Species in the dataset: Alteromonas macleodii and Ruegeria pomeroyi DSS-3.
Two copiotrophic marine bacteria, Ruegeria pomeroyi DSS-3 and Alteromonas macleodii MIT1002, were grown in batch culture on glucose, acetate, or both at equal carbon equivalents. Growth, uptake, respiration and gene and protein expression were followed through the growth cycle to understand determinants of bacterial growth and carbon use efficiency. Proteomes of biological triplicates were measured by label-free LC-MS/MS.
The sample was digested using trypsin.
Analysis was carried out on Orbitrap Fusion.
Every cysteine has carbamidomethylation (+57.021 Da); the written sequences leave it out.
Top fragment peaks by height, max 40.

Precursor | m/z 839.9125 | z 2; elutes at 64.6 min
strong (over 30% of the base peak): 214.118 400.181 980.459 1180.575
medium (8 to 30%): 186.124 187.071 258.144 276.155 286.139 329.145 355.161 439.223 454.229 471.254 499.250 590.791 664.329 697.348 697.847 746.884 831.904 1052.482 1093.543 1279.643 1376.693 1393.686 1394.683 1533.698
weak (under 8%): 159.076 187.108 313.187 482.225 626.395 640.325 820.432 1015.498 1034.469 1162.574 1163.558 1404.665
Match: ADVNVSICRPGAYEK 99%
Modifications: only the fixed ones
Theoretical neutral mass: 1677.8145 Da
Bonds covered: 10 of 14
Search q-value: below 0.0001
Neutral mass: 1677.810 Da
Residues whose order the peaks leave open: A1-D2, P10-A12, E14-K15
Fragment annotation: 276.155 (y2); 439.223 (y3); 664.329 (y6); 820.432 (y7); 980.459 (y8); 1093.543 (y9); 1180.575 (y10); 590.791 (y10 2+); 1279.643 (y11); 640.325 (y11 2+); 1393.686 (y12); 697.348 (y12 2+); 746.884 (y13 2+); 187.071 (b2); 286.139 (b3); 400.181 (b4); 499.250 (b5); 1015.498 (b9); 1162.574 (y10-H2O); 1163.558 (y10-NH3); 482.225 (b5-NH3); 159.076 (a2); 258.144 (a3); 471.254 (a5); 186.124 (int. VN-CO); 187.108 (int. VS); 214.118 (int. VN); 313.187 (int. VNV); 329.145 (int. DVN); 697.847 (y12 2+ isotope); 1394.683 (y12 isotope)